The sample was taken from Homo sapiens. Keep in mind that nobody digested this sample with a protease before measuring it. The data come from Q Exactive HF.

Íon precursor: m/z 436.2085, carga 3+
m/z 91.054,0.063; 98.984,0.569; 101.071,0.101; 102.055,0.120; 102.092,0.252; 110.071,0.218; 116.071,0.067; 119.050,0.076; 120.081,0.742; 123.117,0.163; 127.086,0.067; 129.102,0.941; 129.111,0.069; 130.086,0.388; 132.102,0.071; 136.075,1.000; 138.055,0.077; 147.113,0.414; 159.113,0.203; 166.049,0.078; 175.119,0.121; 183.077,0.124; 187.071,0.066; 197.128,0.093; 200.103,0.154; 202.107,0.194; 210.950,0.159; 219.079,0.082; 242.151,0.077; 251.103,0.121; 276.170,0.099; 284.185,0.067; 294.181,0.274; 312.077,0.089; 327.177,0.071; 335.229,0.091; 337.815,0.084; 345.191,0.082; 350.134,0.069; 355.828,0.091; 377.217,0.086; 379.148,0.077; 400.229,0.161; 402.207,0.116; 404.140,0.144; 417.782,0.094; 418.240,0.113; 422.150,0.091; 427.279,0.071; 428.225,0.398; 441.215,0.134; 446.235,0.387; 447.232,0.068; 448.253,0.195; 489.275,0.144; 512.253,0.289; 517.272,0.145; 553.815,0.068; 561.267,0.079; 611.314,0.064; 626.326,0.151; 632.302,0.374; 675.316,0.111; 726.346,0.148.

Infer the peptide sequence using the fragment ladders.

Precursor: m/z 436.2085; charge: 3+; neutral mass: 1305.604 Da.

y series, C-terminal residue first, counted from water plus a proton (19.018):
y1 147.113: +128.095 = K
y2 294.181: +147.068 = F
y3 441.215: +147.034 = M(+15.99)
y4 512.253: +71.038 = A
y5 675.316: +163.063 = Y
What remains between the final y ion and the whole peptide (MH+)? 631.29 = residues left unassigned

Starting from a proton (1.007), the b series reads from the N-terminus:
b? 345.191: +344.184 = residues left unassigned
b? 446.235: +101.044 = T
b? 517.272: +71.037 = A
b? 632.302: +115.030 = D

Reading, N- to C-terminus: [gap 344.184]TADYAM[+15.9949]FK (unresolved stretches are given as masses).

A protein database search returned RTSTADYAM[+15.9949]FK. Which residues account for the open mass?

The gap of 344.184 is RTS, calculated 344.181.
Its calculated mass is 1305.602 Da, and the precursor gives 1305.604.

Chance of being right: 0.99
Matched peaks:
  147.113 y1 +K
  294.181 y2 +F
  441.215 y3 +M[+15.9949]
  512.253 y4 +A
  675.316 y5 +Y
  345.191 b3 +RTS
  446.235 b4 +T
  517.272 b5 +A
  632.302 b6 +D
  129.102 y1-H2O
  130.086 y1-NH3
  276.170 y2-H2O
  377.217 y3-CH4SO
  448.253 y4-CH4SO
  611.314 y5-CH4SO
  726.346 y6-CH4SO
  327.177 b3-H2O
  428.225 b4-H2O
  129.111 a1
  418.240 a4
  489.275 a5
  187.071 internal AD
  219.079 internal AM[+15.9949]
  350.134 internal ADY
  120.081 imm. F
  136.075 imm. Y